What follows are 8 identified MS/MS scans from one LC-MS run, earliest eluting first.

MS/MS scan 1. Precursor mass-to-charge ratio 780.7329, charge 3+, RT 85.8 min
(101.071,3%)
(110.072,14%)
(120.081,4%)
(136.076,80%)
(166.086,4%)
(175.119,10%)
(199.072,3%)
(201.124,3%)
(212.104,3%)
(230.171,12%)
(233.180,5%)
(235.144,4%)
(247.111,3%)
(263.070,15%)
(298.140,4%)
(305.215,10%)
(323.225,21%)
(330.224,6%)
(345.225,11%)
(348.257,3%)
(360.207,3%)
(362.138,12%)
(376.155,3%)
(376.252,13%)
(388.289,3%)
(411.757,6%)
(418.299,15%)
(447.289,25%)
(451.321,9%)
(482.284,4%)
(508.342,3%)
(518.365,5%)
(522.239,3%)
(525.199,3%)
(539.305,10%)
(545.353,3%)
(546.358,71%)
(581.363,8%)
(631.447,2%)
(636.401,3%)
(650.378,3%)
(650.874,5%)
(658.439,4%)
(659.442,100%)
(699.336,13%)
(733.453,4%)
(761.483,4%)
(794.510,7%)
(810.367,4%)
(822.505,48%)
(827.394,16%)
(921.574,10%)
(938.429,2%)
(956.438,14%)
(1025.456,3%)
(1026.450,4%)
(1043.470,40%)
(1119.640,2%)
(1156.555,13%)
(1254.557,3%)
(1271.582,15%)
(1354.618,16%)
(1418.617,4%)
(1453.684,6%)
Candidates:
  (tmtpro)-AAVLYVM(ox)DLSEQC(cam)GHGLR via the M+1 peak, probability 0.99
From protein: GTP-binding protein 4 (GTPBP4, Q9BZE4)
Protein positions: 249-266
Taxon: Homo sapiens
Order taken from the database: G16-L17
Fragment annotation: 175.119 is y1, 345.225 is y3, 482.284 is y4, 539.305 is y5, 699.336 is y6, 827.394 is y7, 956.438 is y8, 1043.470 is y9, 522.239 is y9²⁺, 1156.555 is y10, 1271.582 is y11, 1418.617 is y12, 376.252 is b1, 447.289 is b2, 546.358 is b3, 659.442 is b4, 822.505 is b5, 921.574 is b6, 810.367 is y7-NH3, 938.429 is y8-H2O, 1025.456 is y9-H2O, 1026.450 is y9-NH3, 1254.557 is y11-NH3, 1354.618 is y12-CH4SO, 1453.684 is y13-CH4SO, 1119.640 is b8-CH4SO, 348.257 is a1, 518.365 is a3, 631.447 is a4, 794.510 is a5, 201.124 is internal LS, 247.111 is internal VM(ox), 263.070 is internal M(ox)D, 362.138 is internal VM(ox)D, 376.155 is internal M(ox)DL, 525.199 is internal YVM(ox)D, 101.071 is immonium Q, 110.072 is immonium H, 136.076 is immonium Y, 305.215 is tag ion

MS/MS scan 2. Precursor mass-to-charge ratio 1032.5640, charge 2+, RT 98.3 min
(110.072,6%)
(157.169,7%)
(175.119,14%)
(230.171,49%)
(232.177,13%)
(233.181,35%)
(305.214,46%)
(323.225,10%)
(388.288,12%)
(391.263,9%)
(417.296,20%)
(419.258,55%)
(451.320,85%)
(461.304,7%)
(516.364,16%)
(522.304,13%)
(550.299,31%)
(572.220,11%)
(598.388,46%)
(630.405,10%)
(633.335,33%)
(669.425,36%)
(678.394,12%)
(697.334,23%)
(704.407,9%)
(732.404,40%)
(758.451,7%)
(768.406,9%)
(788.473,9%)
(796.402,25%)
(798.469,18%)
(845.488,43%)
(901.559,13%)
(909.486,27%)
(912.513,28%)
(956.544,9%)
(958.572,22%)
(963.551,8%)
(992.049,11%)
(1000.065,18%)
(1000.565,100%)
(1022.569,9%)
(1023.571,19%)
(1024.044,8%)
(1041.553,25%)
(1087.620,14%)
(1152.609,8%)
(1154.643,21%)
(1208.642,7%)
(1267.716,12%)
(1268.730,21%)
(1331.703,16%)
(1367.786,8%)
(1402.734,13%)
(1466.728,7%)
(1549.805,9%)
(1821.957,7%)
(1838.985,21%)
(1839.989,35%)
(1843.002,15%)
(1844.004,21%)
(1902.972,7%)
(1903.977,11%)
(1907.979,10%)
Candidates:
  (tmtpro)-NMM(ox)VLIENEAFK(tmtpro) via the M+1 peak, probability 0.98
From protein: Ankyrin repeat- and BTB/POZ domain-containing protein 3 (ABTB3, A6QL63)
Protein positions: 1053-1064
Taxon: Homo sapiens
Order taken from the database: none
Fragment annotation: 451.320 is y1, 598.388 is y2, 669.425 is y3, 798.469 is y4, 912.513 is y5, 1041.553 is y6, 1154.643 is y7, 1267.716 is y8, 419.258 is b1, 550.299 is b2, 697.334 is b3, 796.402 is b4, 909.486 is b5, 1022.569 is b6, 633.335 is b3-CH4SO, 732.404 is b4-CH4SO, 845.488 is b5-CH4SO, 958.572 is b6-CH4SO, 1087.620 is b7-CH4SO, 391.263 is a1, 522.304 is a2, 768.406 is a4, 1000.065 is precursor-CH4SO²⁺, 305.214 is tag ion, 1000.565 is precursor-CH4SO²⁺ 13C, 1023.571 is b6 13C, 1268.730 is y8 13C

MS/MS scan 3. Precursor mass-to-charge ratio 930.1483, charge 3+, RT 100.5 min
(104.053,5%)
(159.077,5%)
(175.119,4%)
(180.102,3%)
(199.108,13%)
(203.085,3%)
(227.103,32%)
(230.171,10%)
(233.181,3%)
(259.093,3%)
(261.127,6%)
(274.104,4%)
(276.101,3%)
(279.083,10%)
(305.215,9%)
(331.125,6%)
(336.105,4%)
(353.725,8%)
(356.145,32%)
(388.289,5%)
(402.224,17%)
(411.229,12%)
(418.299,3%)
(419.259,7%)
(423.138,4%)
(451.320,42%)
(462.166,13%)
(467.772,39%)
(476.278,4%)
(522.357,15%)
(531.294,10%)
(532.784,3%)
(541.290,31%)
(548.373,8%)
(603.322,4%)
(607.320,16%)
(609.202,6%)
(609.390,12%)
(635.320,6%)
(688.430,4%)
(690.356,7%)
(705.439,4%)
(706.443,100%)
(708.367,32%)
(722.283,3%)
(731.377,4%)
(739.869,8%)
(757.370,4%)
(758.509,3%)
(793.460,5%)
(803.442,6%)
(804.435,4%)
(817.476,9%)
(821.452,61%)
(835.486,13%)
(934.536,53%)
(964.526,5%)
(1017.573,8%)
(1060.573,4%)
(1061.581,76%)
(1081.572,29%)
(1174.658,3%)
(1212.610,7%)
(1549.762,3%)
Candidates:
  (tmtpro)-NGMTLLM(ox)MGSADALPEEPSAK(tmtpro) via the M+1 peak, probability 0.99
From protein: Ubiquitin carboxyl-terminal hydrolase 14 (USP14, P54578)
Protein positions: 65-85
Taxon: Homo sapiens
Order taken from the database: G9-A13
Fragment annotation: 451.320 is y1, 522.357 is y2, 609.390 is y3, 706.443 is y4, 353.725 is y4²⁺, 835.486 is y5, 964.526 is y6, 1061.581 is y7, 531.294 is y7²⁺, 1174.658 is y8, 419.259 is b1, 476.278 is b2, 607.320 is b3, 708.367 is b4, 821.452 is b5, 934.536 is b6, 1081.572 is b7, 1212.610 is b8, 688.430 is y4-H2O, 817.476 is y5-H2O, 690.356 is b4-H2O, 803.442 is b5-H2O, 1017.573 is b7-CH4SO, 1549.762 is b13-CH4SO, 793.460 is a5, 159.077 is internal SA, 199.108 is internal PE-CO, 227.103 is internal PE, 259.093 is internal EE, 261.127 is internal LM(ox), 274.104 is internal SAD, 276.101 is internal MGS, 279.083 is internal M(ox)M, 331.125 is internal GSAD, 336.105 is internal M(ox)MG, 356.145 is internal PEE, 423.138 is internal M(ox)MGS, 104.053 is immonium M, 305.215 is tag ion

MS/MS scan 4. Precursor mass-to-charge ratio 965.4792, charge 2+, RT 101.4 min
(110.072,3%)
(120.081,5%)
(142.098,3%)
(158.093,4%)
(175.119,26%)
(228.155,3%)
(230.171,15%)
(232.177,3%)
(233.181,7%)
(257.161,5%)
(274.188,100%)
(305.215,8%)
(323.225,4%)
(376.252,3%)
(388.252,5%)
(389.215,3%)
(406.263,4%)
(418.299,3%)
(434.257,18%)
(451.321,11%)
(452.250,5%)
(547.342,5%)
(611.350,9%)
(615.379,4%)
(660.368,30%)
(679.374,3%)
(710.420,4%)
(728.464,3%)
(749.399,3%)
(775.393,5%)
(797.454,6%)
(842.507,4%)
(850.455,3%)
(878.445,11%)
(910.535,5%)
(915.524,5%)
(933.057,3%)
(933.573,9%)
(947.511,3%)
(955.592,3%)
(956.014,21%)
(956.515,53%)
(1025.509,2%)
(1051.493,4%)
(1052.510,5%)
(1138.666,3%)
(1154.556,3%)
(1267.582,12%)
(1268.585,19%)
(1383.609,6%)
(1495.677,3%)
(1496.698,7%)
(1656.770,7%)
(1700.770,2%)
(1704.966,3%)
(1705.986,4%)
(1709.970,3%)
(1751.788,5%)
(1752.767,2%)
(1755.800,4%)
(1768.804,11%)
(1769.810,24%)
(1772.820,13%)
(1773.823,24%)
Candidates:
  (tmtpro)-ELDSEFEDLASDVR via the M+1 peak, probability 0.99
From protein: PDZ domain-containing protein 8 (PDZD8, Q8NEN9)
Protein positions: 493-506
Taxon: Homo sapiens
Order taken from the database: L9-S11
Fragment annotation: 175.119 is y1, 274.188 is y2, 389.215 is y3, 660.368 is y6, 775.393 is y7, 1267.582 is y11, 434.257 is b1, 547.342 is b2, 749.399 is b4, 878.445 is b5, 1025.509 is b6, 1154.556 is b7, 158.093 is y1-NH3, 257.161 is y2-NH3, 406.263 is a1, 120.081 is immonium F, 305.215 is tag ion, 1268.585 is y11 13C

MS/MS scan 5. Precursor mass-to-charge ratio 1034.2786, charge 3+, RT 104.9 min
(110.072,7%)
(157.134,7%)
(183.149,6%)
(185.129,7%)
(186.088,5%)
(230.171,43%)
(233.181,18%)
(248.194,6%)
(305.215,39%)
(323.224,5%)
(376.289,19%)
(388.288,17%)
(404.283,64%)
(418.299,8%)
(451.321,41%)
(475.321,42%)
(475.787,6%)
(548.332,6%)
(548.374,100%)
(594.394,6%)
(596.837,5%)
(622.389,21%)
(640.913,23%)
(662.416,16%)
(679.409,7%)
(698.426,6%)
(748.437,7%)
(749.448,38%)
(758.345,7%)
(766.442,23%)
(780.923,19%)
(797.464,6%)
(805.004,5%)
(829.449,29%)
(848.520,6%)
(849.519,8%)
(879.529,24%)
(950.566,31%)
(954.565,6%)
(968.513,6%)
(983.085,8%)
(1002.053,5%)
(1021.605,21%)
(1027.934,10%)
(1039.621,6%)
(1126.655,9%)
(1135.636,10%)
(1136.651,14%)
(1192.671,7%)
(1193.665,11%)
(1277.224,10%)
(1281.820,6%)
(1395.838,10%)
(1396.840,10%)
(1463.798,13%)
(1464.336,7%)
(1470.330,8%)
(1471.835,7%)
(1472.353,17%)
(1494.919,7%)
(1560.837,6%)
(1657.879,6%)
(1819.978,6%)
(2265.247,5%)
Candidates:
  (tmtpro)-VAFGSLAANGPTTLVDK(tmtpro)VSNPK(tmtpro) via the M+2 peak, probability 0.99
From protein: Nuclear pore complex protein Nup50 (NUP50, Q9UKX7)
Protein positions: 111-132
Taxon: Homo sapiens
Order taken from the database: P11-L14
Fragment annotation: 451.321 is y1, 548.374 is y2, 662.416 is y3, 749.448 is y4, 848.520 is y5, 640.913 is y6²⁺, 1395.838 is y7, 698.426 is y7²⁺, 1494.919 is y8, 1039.621 is y14²⁺, 404.283 is b1, 475.321 is b2, 622.389 is b3, 679.409 is b4, 766.442 is b5, 879.529 is b6, 950.566 is b7, 1021.605 is b8, 1135.636 is b9, 1192.671 is b10, 748.437 is b5-H2O, 376.289 is a1, 594.394 is a3, 1027.934 is precursor-NH3³⁺, 157.134 is internal LA-CO, 185.129 is internal LA, 186.088 is internal AN, 305.215 is tag ion, 849.519 is y5 13C, 1193.665 is b10 13C, 1396.840 is y7 13C

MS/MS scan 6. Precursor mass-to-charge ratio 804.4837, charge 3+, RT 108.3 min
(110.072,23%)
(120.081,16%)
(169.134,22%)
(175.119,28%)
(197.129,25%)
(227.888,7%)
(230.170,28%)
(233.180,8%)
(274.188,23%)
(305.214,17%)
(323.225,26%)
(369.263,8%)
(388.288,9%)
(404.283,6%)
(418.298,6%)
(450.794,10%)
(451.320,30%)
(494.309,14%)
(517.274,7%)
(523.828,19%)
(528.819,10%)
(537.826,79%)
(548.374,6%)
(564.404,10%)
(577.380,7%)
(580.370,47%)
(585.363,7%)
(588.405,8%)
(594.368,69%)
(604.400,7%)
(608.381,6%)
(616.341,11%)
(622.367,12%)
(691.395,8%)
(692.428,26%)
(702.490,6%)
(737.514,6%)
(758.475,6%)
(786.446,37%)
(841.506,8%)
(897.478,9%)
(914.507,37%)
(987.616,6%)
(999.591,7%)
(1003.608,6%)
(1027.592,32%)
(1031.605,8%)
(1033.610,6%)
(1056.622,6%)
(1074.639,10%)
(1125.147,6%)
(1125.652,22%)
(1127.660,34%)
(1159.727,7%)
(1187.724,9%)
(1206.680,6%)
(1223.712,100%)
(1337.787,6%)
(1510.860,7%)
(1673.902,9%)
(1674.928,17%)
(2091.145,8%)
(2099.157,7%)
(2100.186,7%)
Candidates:
  (tmtpro)-K(tmtpro)YSSIPVIQGIVNEVR via the M+1 peak, probability 0.99
From protein: Conserved oligomeric Golgi complex subunit 8 (COG8, Q96MW5)
Protein positions: 187-202
Taxon: Homo sapiens
Order taken from the database: P6-V7, N13-E14
Fragment annotation: 175.119 is y1, 274.188 is y2, 517.274 is y4, 616.341 is y5, 786.446 is y7, 914.507 is y8, 1027.592 is y9, 1223.712 is y11, 1510.860 is y14, 737.514 is b1, 369.263 is b1²⁺, 450.794 is b2²⁺, 987.616 is b3, 494.309 is b3²⁺, 1074.639 is b4, 537.826 is b4²⁺, 1187.724 is b5, 594.368 is b5²⁺, 692.428 is b7²⁺, 841.506 is b10²⁺, 897.478 is y8-NH3, 1206.680 is y11-NH3, 528.819 is b4-H2O²⁺, 585.363 is b5-H2O²⁺, 1159.727 is a5, 169.134 is internal PV-CO, 197.129 is internal PV, 608.381 is internal PVIQGI, 305.214 is tag ion

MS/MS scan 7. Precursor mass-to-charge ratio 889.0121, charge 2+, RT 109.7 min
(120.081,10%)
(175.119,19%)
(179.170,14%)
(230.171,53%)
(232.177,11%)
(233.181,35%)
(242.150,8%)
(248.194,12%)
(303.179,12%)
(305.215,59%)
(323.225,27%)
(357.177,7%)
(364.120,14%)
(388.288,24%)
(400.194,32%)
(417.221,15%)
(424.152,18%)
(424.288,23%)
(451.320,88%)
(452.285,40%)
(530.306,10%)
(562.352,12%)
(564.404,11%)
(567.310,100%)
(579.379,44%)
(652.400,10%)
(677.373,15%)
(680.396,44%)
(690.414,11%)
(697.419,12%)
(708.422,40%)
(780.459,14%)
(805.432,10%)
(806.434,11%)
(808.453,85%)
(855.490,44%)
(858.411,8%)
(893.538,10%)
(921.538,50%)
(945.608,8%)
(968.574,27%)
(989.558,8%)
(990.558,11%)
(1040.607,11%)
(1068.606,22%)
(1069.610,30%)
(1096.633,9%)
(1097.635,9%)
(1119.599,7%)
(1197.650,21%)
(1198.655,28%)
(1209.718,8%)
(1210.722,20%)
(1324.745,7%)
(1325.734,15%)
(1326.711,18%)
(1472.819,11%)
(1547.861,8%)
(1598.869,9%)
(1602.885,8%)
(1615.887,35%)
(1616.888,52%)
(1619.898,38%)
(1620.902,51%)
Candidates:
  (tmtpro)-FDLQLFEQK(tmtpro) via the M+1 peak, probability 0.99
From protein: Intersectin-2 (ITSN2, Q9NZM3)
Protein positions: 1686-1694
Taxon: Homo sapiens
Order taken from the database: none
Fragment annotation: 451.320 is y1, 579.379 is y2, 708.422 is y3, 855.490 is y4, 968.574 is y5, 1096.633 is y6, 1209.718 is y7, 1324.745 is y8, 452.285 is b1, 567.310 is b2, 680.396 is b3, 808.453 is b4, 921.538 is b5, 1068.606 is b6, 1197.650 is b7, 562.352 is y2-NH3, 690.414 is y3-H2O, 424.288 is a1, 652.400 is a3, 780.459 is a4, 893.538 is a5, 1040.607 is a6, 242.150 is internal LQ, 357.177 is internal DLQ, 120.081 is immonium F, 305.215 is tag ion, 1069.610 is b6 13C, 1097.635 is y6 13C, 1198.655 is b7 13C, 1210.722 is y7 13C

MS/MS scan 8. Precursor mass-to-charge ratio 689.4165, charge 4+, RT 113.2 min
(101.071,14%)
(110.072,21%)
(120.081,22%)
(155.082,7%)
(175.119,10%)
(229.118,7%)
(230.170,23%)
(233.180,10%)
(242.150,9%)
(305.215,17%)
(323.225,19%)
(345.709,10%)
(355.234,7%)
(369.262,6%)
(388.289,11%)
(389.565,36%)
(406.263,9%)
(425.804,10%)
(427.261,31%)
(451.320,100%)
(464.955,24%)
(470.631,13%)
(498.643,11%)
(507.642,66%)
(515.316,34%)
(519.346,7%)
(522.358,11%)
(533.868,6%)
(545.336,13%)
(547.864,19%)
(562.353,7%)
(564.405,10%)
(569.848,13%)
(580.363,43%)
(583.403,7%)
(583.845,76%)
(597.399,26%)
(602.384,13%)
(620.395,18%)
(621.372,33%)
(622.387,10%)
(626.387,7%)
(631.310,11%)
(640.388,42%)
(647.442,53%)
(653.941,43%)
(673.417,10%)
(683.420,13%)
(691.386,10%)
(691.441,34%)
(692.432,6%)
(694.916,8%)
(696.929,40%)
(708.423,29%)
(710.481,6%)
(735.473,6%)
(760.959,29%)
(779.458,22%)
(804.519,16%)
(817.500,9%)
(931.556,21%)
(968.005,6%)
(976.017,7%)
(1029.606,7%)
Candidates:
  (tmtpro)-K(tmtpro)YEHLLQLLDLAQEK(tmtpro) via the M+1 peak, probability 0.99
From protein: Periplakin (PPL, O60437)
Protein positions: 596-610
Taxon: Homo sapiens
Order taken from the database: Y2-E3, L9-D10
Fragment annotation: 451.320 is y1, 580.363 is y2, 708.423 is y3, 779.458 is y4, 369.262 is b1²⁺, 515.316 is b3²⁺, 583.845 is b4²⁺, 389.565 is b4³⁺, 640.388 is b5²⁺, 427.261 is b5³⁺, 696.929 is b6²⁺, 464.955 is b6³⁺, 760.959 is b7²⁺, 507.642 is b7³⁺, 817.500 is b8²⁺, 545.336 is b8³⁺, 931.556 is b10²⁺, 621.372 is b10³⁺, 562.353 is y2-H2O, 345.709 is y3-H2O²⁺, 229.118 is internal LD, 242.150 is internal LQ, 355.234 is internal LLQ, 101.071 is immonium Q, 110.072 is immonium H, 305.215 is tag ion

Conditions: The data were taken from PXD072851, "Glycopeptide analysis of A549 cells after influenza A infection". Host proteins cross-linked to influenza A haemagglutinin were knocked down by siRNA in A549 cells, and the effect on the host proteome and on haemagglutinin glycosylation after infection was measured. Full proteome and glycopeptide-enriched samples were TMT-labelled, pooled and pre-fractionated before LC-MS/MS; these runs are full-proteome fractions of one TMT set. Sample conditions: organism: Homo sapiens; influenza A virus; strain: A549; material: cells; fraction: F13. The peptides come from proteins digested with trypsin. Spectra were acquired by HCD fragmentation.